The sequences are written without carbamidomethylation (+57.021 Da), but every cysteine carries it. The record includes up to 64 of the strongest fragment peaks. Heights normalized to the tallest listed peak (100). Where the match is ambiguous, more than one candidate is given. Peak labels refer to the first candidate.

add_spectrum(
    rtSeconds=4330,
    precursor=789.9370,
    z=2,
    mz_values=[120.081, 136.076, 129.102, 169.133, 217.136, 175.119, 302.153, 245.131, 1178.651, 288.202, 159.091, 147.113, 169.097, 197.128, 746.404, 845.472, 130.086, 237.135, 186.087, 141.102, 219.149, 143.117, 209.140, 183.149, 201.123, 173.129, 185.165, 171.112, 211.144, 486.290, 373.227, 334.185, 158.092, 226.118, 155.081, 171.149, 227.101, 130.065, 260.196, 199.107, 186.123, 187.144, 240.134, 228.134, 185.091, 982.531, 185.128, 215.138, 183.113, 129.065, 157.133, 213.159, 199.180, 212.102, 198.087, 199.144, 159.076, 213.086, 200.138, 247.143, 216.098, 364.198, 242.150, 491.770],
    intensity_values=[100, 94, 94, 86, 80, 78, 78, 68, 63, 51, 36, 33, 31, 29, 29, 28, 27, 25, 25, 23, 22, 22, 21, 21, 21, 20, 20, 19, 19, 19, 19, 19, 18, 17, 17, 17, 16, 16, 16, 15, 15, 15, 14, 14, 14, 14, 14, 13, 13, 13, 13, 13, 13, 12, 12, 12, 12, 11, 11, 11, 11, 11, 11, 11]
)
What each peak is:
158.092 y1-NH3
175.119 y1
217.136 a2
245.131 b2
288.202 y2
302.153 b3
334.185 internal PVH
491.770 y8 2+
746.404 y6
845.472 y7
982.531 y8
1178.651 y10
Suggested sequence: IMGVPVHVSIEEIR
Estimated probability: 0.99
Modified residues: none | Monoisotopic mass: 1577.8599 Da | Precursor mass error: -0.3 ppm | Bonds covered: 8 of 13 | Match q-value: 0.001 | Protein: Small ribosomal subunit protein uS3 (rpsC, A0ABX1TXF7) | Precursor neutral mass: 1577.859 Da

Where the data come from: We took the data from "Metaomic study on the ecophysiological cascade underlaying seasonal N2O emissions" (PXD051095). Sample details: organism: wastewater treatment plant microbial community; extract: total protein, tryptic peptides. The sample was digested using trypsin. Fragment spectra were generated by HCD and measured on Q Exactive Plus.